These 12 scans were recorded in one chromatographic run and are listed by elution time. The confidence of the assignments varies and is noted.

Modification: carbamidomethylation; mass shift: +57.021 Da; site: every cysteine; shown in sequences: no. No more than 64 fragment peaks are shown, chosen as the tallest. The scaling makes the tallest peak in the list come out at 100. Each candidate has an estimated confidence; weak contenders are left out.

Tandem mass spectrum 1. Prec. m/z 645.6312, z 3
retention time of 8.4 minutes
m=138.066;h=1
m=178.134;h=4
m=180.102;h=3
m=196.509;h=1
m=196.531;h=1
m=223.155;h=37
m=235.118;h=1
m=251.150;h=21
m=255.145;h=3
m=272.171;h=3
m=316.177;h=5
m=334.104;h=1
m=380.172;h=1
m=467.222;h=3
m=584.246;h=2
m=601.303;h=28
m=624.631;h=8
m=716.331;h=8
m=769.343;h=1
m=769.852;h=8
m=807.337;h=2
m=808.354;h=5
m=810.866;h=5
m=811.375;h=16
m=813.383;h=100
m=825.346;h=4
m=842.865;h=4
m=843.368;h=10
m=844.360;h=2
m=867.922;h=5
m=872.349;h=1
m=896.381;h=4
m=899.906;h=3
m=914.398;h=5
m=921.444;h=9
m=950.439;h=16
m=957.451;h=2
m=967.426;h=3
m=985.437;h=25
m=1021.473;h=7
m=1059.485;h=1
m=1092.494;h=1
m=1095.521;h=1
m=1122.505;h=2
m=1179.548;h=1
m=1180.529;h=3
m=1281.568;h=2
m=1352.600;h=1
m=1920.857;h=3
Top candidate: HIM[Oxidation]GEATSAAHPDGSANPR, probability 99%
PTMs: oxidation on M3; Intensity explained: 79%; Organism: Sordaria macrospora
Matched peaks: y2 (272.17); y6 (601.30); y7 (716.33); y8 (813.38); y9 (950.44); y10 (1021.47); y12 (1179.55); y16++ (769.34); y17++ (842.87); b2 (251.15); b5 (584.25); b8 (843.37); b9 (914.40); b10 (985.44); b11 (1122.51); y2-NH3 (255.15); y17-CH4SO++ (810.87); b3-H2O (380.17); b8-H2O (825.35); b9-H2O (896.38); b10-CH4SO (921.44); b10-H2O (967.43); a2 (223.16); HP internal (235.12); M[Oxidation]GE internal (334.10)

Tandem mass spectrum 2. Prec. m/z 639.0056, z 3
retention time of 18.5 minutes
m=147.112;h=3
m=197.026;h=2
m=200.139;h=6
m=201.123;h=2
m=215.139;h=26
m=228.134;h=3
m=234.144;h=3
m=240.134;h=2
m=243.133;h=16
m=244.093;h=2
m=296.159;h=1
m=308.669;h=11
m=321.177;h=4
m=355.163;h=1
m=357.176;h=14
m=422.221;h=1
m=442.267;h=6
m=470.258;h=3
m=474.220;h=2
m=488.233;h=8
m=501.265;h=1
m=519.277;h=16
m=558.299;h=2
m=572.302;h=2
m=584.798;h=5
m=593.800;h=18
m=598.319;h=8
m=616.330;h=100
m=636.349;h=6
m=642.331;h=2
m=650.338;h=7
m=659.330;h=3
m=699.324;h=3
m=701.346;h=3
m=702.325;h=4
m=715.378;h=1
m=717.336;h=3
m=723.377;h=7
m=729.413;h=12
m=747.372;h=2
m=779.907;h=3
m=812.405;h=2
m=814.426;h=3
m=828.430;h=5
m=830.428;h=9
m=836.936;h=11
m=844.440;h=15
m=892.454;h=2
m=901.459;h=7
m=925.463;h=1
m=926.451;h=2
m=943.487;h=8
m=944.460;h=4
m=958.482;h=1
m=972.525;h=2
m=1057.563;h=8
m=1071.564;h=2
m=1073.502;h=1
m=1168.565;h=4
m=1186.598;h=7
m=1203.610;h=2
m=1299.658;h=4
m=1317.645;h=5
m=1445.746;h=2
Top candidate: LENIKSEEKDIPPTSSK, probability 99%
PTMs: none; Intensity explained: 84%; Organism: Sordaria macrospora
Matched peaks: y1 (147.11); y2 (234.14); y3 (321.18); y4 (422.22); y5 (519.28); y6 (616.33); y6++ (308.67); y7 (729.41); y8 (844.44); y9 (972.53); y12 (1317.65); y12++ (659.33); y13 (1445.75); y13++ (723.38); y14++ (779.91); y15++ (836.94); y16++ (901.46); b2 (243.13); b3 (357.18); b4 (470.26); b7 (814.43); b8 (943.49); b9 (1071.56); b10 (1186.60); b10++ (593.80); b11 (1299.66); b11++ (650.34); y5-H2O (501.27); y6-H2O (598.32); y15-NH3++ (828.43); y16-H2O++ (892.45); b8-H2O (925.46); b8-NH3 (926.45); b10-H2O (1168.57); b10-H2O++ (584.80); a2 (215.14); a4 (442.27); NI-CO internal (200.14); NI internal (228.13); EN internal (244.09); PPT internal (296.16); KSEE internal (474.22)

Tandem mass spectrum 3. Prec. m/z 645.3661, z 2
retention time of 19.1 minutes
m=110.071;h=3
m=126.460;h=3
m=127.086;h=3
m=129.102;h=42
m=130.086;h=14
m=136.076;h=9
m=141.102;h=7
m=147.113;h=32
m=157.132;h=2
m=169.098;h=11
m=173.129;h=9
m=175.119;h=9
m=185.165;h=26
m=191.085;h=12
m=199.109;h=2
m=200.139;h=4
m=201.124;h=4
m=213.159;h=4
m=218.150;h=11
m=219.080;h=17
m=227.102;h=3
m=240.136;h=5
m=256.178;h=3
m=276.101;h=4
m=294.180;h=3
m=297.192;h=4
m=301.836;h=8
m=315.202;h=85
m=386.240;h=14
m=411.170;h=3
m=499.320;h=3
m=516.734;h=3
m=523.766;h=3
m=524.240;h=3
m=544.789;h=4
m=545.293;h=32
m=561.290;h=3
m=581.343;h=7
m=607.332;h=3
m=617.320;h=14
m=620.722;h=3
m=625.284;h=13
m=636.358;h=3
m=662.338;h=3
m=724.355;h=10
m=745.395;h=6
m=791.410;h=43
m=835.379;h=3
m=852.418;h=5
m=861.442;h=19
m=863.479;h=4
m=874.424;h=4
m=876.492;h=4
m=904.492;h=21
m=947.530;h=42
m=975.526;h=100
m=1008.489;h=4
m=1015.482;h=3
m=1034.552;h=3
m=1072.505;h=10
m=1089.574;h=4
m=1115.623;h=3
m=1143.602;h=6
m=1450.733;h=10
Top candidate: VRYAATEIAPAK, probability 99%
PTMs: none; Intensity explained: 62%; Organism: Sordaria macrospora
Matched peaks: y1 (147.11); y2 (218.15); y3 (315.20); y4 (386.24); y5 (499.32); y10 (1034.55); b2 (256.18); b7 (791.41); b8 (904.49); b9 (975.53); b11 (1143.60); y1-H2O (129.10); y1-NH3 (130.09); y2-H2O (200.14); y2-NH3 (201.12); y3-H2O (297.19); a8 (876.49); a9 (947.53); a11 (1115.62); p-H2O++ (636.36); AP-CO internal (141.10); AP internal (169.10); APA internal (240.14); imm(Y) (136.08)

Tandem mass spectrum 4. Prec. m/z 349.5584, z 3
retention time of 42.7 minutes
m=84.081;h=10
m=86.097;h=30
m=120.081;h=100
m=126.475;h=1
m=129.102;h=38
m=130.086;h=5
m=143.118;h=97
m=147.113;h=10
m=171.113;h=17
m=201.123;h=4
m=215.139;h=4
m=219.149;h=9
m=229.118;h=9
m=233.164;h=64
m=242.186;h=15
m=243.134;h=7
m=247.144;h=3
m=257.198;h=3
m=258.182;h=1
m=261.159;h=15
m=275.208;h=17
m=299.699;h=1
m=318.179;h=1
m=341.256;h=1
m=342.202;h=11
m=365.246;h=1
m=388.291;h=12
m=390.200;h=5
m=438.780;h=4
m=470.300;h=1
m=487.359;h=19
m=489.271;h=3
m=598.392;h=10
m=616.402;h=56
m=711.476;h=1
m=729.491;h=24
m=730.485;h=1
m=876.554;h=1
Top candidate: AVFLEVLKK, probability 99%
PTMs: none; Intensity explained: 100%; Organism: Sordaria macrospora
Matched peaks: y1 (147.11); y2 (275.21); y3 (388.29); y4 (487.36); y5 (616.40); y6 (729.49); y6++ (365.25); y7 (876.55); y7++ (438.78); b2 (171.11); b3 (318.18); y1-H2O (129.10); y1-NH3 (130.09); y2-H2O (257.20); y2-NH3 (258.18); y5-H2O (598.39); y5-H2O++ (299.70); y6-H2O (711.48); a2 (143.12); EV-CO internal (201.12); LE-CO internal (215.14); VF-CO internal (219.15); EV internal (229.12); FL-CO internal (233.16); LK internal (242.19); LE internal (243.13); VF internal (247.14); FL internal (261.16); VLK internal (341.26); LEV internal (342.20); FLE internal (390.20); EVLK internal (470.30); VFLE internal (489.27); imm(K-NH3) (84.08); imm(L/I) (86.10); imm(F) (120.08)

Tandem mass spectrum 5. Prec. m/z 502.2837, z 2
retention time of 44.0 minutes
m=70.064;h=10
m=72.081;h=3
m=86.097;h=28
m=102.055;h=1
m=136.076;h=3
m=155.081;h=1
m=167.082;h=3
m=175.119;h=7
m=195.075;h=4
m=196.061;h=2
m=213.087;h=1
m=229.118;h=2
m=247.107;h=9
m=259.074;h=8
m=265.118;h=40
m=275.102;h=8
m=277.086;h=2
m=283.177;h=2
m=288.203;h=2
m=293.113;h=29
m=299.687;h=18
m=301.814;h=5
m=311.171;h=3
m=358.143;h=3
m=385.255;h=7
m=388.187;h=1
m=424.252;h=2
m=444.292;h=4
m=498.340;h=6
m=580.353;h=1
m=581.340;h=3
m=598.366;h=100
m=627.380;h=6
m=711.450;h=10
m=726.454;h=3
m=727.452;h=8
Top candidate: EYLPGGVLR, probability 99%
PTMs: none; Intensity explained: 79%; Organism: Sordaria macrospora
Matched peaks: y1 (175.12); y2 (288.20); y4 (444.29); y6 (598.37); y6++ (299.69); y7 (711.45); b2 (293.11); y6-NH3 (581.34); b2-H2O (275.10); b3-H2O (388.19); a1 (102.06); a2 (265.12); PG internal (155.08); PGGV internal (311.17); PGGVL internal (424.25); imm(P) (70.06); imm(V) (72.08); imm(L/I) (86.10); imm(Y) (136.08)

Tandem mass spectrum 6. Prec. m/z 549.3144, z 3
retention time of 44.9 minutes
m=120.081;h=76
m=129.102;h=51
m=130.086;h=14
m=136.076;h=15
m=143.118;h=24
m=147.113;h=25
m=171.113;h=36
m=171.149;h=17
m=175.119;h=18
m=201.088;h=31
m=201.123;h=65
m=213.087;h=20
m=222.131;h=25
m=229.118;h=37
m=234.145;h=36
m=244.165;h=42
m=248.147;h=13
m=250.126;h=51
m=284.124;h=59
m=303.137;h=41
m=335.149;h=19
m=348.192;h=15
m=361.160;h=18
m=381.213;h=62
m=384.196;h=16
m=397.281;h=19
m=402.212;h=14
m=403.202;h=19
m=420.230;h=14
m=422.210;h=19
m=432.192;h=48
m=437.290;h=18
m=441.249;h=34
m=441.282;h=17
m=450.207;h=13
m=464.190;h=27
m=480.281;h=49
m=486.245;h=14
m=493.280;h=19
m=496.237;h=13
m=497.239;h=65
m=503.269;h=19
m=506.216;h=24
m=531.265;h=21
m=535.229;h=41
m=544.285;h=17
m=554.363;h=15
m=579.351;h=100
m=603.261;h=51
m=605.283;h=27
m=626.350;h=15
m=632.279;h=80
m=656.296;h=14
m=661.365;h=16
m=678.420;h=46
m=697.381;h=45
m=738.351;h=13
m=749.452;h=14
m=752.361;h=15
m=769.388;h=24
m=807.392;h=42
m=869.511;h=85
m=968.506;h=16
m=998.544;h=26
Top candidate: AKQLINDNAVVVFSK, probability 99%
PTMs: none; Intensity explained: 26%; Organism: Sordaria macrospora
Matched peaks: y1 (147.11); y2 (234.15); y3 (381.21); y4 (480.28); y5 (579.35); y6 (678.42); y7 (749.45); b4 (441.28); b5 (554.36); b9 (968.51); y1-H2O (129.10); y1-NH3 (130.09); imm(F) (120.08)

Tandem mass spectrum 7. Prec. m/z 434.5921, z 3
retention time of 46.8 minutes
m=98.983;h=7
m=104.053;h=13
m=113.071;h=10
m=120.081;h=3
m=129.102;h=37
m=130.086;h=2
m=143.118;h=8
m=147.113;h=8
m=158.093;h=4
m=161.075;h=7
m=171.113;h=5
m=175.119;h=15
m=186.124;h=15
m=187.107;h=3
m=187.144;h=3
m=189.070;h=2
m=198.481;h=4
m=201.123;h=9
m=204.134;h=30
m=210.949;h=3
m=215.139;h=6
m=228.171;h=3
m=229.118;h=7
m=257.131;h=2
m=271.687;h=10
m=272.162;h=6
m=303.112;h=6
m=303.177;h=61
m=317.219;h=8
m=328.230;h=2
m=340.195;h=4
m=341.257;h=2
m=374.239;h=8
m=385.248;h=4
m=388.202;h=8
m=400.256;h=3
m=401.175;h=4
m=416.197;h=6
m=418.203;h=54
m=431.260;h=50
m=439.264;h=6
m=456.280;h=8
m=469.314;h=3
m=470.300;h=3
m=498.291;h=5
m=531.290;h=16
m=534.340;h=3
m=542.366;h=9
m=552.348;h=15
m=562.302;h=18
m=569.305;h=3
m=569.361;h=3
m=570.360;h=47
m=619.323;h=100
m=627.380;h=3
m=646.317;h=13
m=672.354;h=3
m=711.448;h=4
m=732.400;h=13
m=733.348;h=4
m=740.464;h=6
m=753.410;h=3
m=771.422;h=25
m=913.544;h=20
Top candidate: GKTLGILGMGGIGK, probability 99%
PTMs: none; Intensity explained: 57%; Organism: Sordaria macrospora
Matched peaks: y1 (147.11); y2 (204.13); y3 (317.22); y4 (374.24); y5 (431.26); y6 (562.30); y7 (619.32); y8 (732.40); b2 (186.12); b4 (400.26); b6 (570.36); b8 (740.46); y1-H2O (129.10); y1-NH3 (130.09); y2-NH3 (187.11); b5-H2O (439.26); b6-H2O (552.35); a6 (542.37); LG-CO internal (143.12); GM-CO internal (161.08); LG internal (171.11); TL-CO internal (187.14); GM internal (189.07); TL internal (215.14); TLG internal (272.16); GMGG internal (303.11); TLGI internal (385.25); imm(M) (104.05)
Probable second peptide in the scan: VKLDLSDLDGAR [z=3] - y1 (175.12); b2 (228.17); y3 (303.18); b3 (341.26); y4 (418.20); b4 (456.28); y5 (531.29); y6 (646.32); y7 (733.35); b7 (771.42)

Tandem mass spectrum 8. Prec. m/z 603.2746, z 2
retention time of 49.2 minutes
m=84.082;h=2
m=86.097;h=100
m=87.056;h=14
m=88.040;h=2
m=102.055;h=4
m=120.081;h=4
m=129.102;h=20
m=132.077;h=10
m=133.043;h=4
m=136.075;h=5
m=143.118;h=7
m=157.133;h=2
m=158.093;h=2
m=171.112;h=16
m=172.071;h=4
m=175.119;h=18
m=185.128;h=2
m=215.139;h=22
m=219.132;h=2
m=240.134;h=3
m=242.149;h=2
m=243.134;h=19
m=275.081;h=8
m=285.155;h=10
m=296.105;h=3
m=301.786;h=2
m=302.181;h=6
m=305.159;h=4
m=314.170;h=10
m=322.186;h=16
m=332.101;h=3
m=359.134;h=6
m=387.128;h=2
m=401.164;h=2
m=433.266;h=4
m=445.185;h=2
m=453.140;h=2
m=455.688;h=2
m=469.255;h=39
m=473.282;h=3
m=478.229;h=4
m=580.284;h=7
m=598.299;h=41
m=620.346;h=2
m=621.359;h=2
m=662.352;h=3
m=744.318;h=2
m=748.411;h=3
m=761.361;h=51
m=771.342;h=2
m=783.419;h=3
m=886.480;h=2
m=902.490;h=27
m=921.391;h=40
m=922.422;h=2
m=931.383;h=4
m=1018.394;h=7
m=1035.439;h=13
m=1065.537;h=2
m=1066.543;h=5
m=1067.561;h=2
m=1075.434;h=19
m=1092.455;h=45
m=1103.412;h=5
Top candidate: LGNCYEFFR, probability 99%
PTMs: only the fixed ones; Intensity explained: 70%; Organism: Sordaria macrospora
Matched peaks: y1 (175.12); y2 (322.19); y3 (469.26); y4 (598.30); y5 (761.36); y6 (921.39); y7 (1035.44); y8 (1092.46); b2 (171.11); b3 (285.16); b4 (445.19); y1-NH3 (158.09); y2-NH3 (305.16); y4-H2O (580.28); y8-NH3 (1075.43); a2 (143.12); GN internal (172.07); NC internal (275.08); GNC internal (332.10); CYE internal (453.14); imm(L/I) (86.10); imm(N) (87.06); imm(E) (102.06); imm(F) (120.08); imm(C(cam)) (133.04); imm(Y) (136.08)

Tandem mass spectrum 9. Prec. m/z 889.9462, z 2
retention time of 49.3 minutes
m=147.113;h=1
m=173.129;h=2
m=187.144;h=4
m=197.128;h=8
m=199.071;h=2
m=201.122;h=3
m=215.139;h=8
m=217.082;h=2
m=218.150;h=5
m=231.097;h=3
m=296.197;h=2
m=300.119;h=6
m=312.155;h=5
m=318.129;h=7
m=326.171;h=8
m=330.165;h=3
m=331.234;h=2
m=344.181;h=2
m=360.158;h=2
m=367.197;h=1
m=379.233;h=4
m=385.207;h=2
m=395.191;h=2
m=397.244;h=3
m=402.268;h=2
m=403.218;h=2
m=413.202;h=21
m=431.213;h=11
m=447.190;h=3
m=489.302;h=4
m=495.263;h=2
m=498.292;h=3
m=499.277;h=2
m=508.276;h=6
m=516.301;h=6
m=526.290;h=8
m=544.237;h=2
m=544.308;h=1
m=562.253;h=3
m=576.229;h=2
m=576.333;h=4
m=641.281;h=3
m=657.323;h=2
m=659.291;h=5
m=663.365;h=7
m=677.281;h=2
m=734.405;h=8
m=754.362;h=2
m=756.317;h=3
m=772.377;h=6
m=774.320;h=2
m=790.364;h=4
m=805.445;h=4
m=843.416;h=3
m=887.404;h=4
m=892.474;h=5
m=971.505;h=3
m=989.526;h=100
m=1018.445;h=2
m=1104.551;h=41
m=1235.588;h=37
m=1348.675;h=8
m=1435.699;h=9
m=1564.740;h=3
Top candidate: ITESLMDPSAASSSAIAK, probability 99%
PTMs: none; Intensity explained: 83%; Organism: Sordaria macrospora
Matched peaks: y1 (147.11); y2 (218.15); y3 (331.23); y4 (402.27); y5 (489.30); y6 (576.33); y7 (663.37); y8 (734.41); y9 (805.45); y9++ (403.22); y10 (892.47); y11 (989.53); y11++ (495.26); y12 (1104.55); y13 (1235.59); y14 (1348.68); y15 (1435.70); y16 (1564.74); b2 (215.14); b3 (344.18); b4 (431.21); b7 (790.36); y2-NH3 (201.12); y11-H2O (971.51); b2-H2O (197.13); b3-H2O (326.17); b4-H2O (413.20); b5-H2O (526.29); b6-H2O (657.32); a2 (187.14); ES-H2O internal (199.07); ES internal (217.08); TE internal (231.10); DPS internal (300.12); ESL-H2O internal (312.16); TES internal (318.13); ESL internal (330.17); LMD internal (360.16); SLMD internal (447.19)

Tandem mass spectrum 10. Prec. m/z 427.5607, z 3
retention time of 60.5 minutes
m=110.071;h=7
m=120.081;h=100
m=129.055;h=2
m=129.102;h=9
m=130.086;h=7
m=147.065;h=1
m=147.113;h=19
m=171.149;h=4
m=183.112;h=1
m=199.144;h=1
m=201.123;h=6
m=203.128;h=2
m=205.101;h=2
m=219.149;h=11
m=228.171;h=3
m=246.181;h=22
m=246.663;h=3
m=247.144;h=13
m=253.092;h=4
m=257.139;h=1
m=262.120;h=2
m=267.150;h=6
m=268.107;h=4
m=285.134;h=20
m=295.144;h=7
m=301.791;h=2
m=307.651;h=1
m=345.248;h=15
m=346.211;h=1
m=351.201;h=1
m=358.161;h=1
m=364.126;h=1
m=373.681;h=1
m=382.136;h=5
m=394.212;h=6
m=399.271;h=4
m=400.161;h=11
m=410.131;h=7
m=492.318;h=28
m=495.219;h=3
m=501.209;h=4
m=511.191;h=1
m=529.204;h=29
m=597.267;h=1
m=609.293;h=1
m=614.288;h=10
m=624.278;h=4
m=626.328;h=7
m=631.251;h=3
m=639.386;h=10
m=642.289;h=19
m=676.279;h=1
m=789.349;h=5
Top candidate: FHDELFFVVK, probability 99%
PTMs: none; Intensity explained: 86%; Organism: Sordaria macrospora
Matched peaks: y1 (147.11); y2 (246.18); y3 (345.25); y4 (492.32); y4++ (246.66); y5 (639.39); b2 (285.13); b3 (400.16); b4 (529.20); b5 (642.29); b6 (789.35); y1-H2O (129.10); y1-NH3 (130.09); y2-H2O (228.17); b4-H2O (511.19); b5-H2O (624.28); a2 (257.14); a4 (501.21); VV-CO internal (171.15); VV internal (199.14); FV-CO internal (219.15); FV internal (247.14); HD internal (253.09); FF-CO internal (267.15); FF internal (295.14); FVV internal (346.21); DEL internal (358.16); HDE-H2O internal (364.13); HDE internal (382.14); FFV internal (394.21); HDEL internal (495.22); imm(H) (110.07); imm(F) (120.08)

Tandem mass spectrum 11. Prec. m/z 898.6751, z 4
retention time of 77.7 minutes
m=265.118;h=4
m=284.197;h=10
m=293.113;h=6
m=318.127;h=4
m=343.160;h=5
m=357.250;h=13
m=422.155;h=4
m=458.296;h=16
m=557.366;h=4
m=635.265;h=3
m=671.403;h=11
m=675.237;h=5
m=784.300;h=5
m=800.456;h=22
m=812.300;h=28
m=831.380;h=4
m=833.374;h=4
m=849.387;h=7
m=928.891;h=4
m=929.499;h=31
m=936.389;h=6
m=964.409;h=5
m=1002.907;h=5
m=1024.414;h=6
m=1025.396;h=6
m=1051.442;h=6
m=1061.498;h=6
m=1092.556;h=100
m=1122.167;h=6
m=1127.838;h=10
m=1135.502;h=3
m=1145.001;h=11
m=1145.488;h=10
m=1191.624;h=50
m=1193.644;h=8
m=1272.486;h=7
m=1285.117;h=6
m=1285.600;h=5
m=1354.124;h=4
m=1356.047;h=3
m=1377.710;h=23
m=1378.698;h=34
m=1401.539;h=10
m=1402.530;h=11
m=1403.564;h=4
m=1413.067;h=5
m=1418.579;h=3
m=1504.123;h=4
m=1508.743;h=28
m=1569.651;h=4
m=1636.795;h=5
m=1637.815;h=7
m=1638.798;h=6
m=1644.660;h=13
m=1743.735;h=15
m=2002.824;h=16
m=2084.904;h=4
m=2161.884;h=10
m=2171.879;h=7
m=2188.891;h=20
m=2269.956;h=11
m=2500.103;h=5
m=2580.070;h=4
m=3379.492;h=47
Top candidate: LVAENCAEHPDTFEKDVQMWVYEENVTLPK, probability 90%
PTMs: only the fixed ones; Intensity explained: 52%; Organism: Sordaria macrospora
Matched peaks: y3 (357.25); y4 (458.30); y5 (557.37); y6 (671.40); y7 (800.46); y8 (929.50); y9 (1092.56); y10 (1191.62); y11 (1377.71); y12 (1508.74); y13 (1636.80); y28 (3379.49); b3 (284.20); b21 (2500.10); YE-CO internal (265.12); YE internal (293.11); MW internal (318.13); DVQ internal (343.16); YEE internal (422.16)

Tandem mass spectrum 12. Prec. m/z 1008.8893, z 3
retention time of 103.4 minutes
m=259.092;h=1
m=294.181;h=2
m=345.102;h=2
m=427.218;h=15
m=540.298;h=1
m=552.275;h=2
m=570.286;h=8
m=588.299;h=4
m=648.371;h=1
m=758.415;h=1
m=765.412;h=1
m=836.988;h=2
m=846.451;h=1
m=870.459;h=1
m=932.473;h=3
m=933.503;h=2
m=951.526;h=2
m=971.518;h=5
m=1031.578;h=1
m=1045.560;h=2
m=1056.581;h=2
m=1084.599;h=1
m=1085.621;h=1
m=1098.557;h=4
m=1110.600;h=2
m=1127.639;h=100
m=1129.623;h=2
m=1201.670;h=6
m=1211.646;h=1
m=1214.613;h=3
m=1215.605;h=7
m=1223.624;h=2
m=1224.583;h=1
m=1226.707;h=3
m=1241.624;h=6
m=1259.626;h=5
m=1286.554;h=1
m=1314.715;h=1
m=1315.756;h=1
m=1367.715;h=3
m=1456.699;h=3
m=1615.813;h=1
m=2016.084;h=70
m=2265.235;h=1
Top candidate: TGTNTLPTTTASLPTLDLVPPTLASSLSVR, probability 60%
Matched peaks: y6 (648.37); y11 (1127.64); y12 (1226.71); b6 (588.30); b13 (1259.63); y11-NH3 (1110.60); b6-H2O (570.29); b13-H2O (1241.62); VPP internal (294.18); PTLD internal (427.22); PTLDL internal (540.30)

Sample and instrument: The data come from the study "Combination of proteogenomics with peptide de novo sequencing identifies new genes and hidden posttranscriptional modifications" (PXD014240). The sample originates from Sordaria macrospora. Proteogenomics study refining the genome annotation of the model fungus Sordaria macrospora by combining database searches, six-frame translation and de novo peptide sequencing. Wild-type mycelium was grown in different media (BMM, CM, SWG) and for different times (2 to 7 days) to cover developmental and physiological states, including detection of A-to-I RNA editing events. Conditions of this sample: strain: R19027 (wild type); genotype: wild type; genome: PRJNA391581; material: mycelium; time: 7 days; medium: BMM liquid medium; method: trypsin digestion, pH 8. Proteolysis was carried out with trypsin.